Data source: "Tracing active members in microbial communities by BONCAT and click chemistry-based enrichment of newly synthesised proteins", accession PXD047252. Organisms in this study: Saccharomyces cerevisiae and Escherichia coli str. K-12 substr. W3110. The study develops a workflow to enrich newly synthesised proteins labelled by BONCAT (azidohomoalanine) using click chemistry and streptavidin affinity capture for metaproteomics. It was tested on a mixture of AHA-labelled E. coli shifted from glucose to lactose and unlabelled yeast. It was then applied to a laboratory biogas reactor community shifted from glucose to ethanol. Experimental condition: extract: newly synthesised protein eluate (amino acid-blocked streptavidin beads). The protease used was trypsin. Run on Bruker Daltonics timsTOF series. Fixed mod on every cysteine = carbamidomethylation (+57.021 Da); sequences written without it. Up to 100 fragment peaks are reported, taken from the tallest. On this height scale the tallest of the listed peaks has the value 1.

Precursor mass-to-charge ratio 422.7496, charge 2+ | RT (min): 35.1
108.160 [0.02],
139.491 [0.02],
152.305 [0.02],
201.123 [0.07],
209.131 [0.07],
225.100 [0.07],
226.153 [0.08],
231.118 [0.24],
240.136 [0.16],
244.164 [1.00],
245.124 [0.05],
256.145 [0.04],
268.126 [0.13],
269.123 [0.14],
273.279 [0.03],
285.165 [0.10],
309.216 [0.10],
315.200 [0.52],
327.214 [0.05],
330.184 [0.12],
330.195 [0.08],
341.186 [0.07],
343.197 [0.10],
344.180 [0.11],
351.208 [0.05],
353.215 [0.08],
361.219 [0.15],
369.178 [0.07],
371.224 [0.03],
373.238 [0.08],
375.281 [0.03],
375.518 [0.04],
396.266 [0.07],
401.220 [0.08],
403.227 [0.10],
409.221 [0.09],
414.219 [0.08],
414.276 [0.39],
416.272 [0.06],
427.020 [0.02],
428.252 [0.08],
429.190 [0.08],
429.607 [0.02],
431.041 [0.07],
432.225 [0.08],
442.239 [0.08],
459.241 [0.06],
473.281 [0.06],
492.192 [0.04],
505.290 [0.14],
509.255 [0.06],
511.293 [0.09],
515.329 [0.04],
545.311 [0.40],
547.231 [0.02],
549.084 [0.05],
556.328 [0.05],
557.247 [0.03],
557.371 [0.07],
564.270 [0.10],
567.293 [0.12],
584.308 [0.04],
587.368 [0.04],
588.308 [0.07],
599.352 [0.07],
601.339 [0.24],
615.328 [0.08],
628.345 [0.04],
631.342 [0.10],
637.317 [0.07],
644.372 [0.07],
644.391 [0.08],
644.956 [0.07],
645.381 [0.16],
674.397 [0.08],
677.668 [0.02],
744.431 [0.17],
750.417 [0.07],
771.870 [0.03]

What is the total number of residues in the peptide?
The peptide is 8 residues long.

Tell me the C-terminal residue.
Lysine, i.e. K.

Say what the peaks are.
ion	m/z
y2	244.164
y3	315.200
y4	414.276
y5	545.311
y6	644.372
b2	201.123
b6	601.339
y2-H2O	226.153
int. VVM	330.184
int. VMVA	401.220

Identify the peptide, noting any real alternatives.
TVVMVAPK, probability 0.95

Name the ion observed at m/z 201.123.
The peak at m/z 201.123 is b2: the first 2 residues (TV), charge 1+.

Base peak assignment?
m/z 244.164 is due to y2, that is, the last 2 residues (PK), charge 1+.

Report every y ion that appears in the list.
y2, y3, y4, y5 and y6.

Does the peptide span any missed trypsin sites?
There are none.